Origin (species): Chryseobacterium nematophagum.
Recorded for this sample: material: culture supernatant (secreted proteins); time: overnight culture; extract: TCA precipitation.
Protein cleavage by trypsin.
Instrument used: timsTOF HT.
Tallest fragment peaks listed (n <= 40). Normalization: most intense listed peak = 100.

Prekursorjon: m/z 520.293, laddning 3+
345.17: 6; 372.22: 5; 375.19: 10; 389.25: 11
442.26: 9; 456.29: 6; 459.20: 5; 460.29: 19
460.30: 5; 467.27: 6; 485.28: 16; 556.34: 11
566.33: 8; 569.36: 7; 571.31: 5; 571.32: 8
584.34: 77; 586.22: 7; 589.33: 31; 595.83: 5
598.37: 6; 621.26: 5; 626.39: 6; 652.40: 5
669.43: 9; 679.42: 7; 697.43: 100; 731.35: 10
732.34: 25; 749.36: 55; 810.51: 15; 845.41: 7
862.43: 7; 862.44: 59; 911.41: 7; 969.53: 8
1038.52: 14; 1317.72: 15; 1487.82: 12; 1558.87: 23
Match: AGIKDVILC[Carbamidomethyl]EANKK
Est. probability: 99%
Mods: carbamidomethylation on C9 | Explained intensity: 84% | Cleavages seen: 9 of 13 | Neutral mass: 1557.857 Da | Residues the ladder does not order: G2-I3, K4-D5, N12-K14
Peak assignments: {"372.22": "y3-NH3", "375.19": "y6^2", "389.25": "y3", "456.29": "int IKDV", "460.29": "y4", "467.27": "b5-H2O", "485.28": "b5", "556.34": "a6", "566.33": "b6-H2O", "571.32": "y5-H2O", "584.34": "b6", "589.33": "y5", "669.43": "a7", "679.42": "b7-H2O", "697.43": "b7", "731.35": "y6-H2O", "732.34": "y6-NH3", "749.36": "y6", "810.51": "b8", "845.41": "y7-NH3", "862.44": "y7", "1317.72": "y11", "1487.82": "y13", "1558.87": "precursor"}